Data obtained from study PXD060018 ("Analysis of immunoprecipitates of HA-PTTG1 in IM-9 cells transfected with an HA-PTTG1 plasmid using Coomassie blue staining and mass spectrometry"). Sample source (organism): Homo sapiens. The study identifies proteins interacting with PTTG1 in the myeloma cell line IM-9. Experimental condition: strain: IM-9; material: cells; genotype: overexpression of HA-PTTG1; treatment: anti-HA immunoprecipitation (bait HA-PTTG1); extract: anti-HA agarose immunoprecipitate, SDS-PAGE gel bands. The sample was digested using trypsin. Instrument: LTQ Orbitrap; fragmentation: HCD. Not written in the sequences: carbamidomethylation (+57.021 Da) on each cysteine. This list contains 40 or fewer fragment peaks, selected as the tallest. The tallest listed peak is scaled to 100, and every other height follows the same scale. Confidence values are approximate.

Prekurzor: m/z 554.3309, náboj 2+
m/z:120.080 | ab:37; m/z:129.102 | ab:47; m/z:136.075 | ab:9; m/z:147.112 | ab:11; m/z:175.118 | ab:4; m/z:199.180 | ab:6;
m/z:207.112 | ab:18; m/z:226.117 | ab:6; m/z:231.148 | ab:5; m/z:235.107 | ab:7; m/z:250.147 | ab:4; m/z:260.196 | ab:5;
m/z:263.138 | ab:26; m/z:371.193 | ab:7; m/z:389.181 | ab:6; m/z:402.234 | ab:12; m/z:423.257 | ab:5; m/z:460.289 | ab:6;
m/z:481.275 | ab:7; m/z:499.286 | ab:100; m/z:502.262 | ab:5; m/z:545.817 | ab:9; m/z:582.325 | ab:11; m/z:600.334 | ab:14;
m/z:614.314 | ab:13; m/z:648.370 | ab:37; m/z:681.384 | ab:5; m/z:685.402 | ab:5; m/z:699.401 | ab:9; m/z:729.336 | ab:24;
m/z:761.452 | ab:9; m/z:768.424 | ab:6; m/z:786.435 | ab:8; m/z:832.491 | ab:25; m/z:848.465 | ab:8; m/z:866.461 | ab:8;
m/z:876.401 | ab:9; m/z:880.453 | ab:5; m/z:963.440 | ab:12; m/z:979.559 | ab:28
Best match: KFALPQYLK, 0.99
Formula: C55H86N12O12 | Theoretical neutral mass: 1106.6488 Da | Mass error: -1.4 ppm | Bond coverage: 7 of 8 | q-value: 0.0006 | From protein: Alpha-S2-casein (CSN1S2, P02663) | Location: 188-196 | Measured neutral mass: 1106.647 Da | Specificity: one end was not made by the enzyme | Stretches of unproven order: P5-Q6
Ions assigned: 120.080 is imm F; 129.102 is y1-H2O+; 136.075 is imm Y; 147.112 is y1+; 260.196 is y2+; 389.181 is int(PQY); 423.257 is y3+; 460.289 is b4+; 481.275 is b8++; 502.262 is int(LPQY); 545.817 is parent-NH3++; 648.370 is y5+; 685.402 is b6+; 761.452 is y6+; 832.491 is y7+; 848.465 is b7+; 979.559 is y8+